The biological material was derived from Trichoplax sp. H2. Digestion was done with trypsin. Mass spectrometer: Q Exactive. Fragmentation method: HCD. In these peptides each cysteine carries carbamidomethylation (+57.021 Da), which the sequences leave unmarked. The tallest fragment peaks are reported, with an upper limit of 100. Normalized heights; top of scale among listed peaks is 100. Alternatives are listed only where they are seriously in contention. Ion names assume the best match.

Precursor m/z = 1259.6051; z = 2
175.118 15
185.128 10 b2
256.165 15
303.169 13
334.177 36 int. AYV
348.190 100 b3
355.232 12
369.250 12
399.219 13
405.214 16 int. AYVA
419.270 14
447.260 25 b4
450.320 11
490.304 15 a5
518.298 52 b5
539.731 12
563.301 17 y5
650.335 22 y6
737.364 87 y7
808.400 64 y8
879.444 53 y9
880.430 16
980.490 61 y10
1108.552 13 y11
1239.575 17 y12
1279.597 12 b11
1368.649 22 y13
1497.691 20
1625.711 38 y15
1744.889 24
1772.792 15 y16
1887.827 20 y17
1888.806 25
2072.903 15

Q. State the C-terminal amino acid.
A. Lysine [K].

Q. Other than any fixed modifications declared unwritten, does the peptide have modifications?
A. No.

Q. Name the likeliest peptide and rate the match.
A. LAYVALDFEQEMQTAASSSSLEK - 99%

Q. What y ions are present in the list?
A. y5, y6, y7, y8, y9, y10, y11, y12, y13, y15, y16 and y17.

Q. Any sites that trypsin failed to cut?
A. None present.

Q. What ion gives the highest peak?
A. m/z 348.190 is b3: the first 3 residues (LAY), charge 1+.

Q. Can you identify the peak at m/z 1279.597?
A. Peak at m/z 1279.597, assigned b11: the first 11 residues (LAYVALDFEQE), charge 1+.